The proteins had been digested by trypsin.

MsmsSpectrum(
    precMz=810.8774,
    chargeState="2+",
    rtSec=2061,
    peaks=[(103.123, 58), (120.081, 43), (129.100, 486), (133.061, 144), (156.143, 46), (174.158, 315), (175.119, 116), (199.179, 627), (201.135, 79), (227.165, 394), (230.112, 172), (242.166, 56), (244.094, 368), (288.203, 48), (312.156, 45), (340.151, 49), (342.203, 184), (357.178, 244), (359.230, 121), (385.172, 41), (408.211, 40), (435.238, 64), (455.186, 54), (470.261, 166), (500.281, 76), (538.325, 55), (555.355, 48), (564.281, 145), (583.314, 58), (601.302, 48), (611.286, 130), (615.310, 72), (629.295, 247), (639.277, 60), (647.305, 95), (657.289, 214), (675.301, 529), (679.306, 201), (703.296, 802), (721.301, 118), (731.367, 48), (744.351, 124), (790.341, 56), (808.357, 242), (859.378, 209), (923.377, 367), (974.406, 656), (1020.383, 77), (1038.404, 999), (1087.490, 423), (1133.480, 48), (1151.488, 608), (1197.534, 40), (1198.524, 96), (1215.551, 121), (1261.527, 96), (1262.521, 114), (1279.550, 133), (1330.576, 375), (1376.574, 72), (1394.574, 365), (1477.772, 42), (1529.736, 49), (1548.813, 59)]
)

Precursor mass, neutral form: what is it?
1619.740 Da = 2 × (m/z − 1.00728).

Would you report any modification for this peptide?
Yes, oxidation on M11.

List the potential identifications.
LLDQLDDEDEM[Oxidation]LR
Reliability: firm

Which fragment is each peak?
175.119 (y_1), 288.203 (y_2), 435.238 (y_3), 564.281 (y_4), 679.306 (y_5), 808.357 (y_6), 923.377 (y_7), 1038.404 (y_8), 1151.488 (y_9), 1279.550 (y_10), 1394.574 (y_11), 342.203 (b_3), 470.261 (b_4), 500.281 (y_4-CH4SO), 615.310 (y_5-CH4SO), 744.351 (y_6-CH4SO), 790.341 (y_6-H2O), 859.378 (y_7-CH4SO), 974.406 (y_8-CH4SO), 1087.490 (y_9-CH4SO), 1133.480 (y_9-H2O), 1215.551 (y_10-CH4SO), 1261.527 (y_10-H2O), 1262.521 (y_10-NH3), 1330.576 (y_11-CH4SO), 1376.574 (y_11-H2O), 199.179 (a_2), 357.178 (int LDQ)

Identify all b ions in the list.
b3 and b4.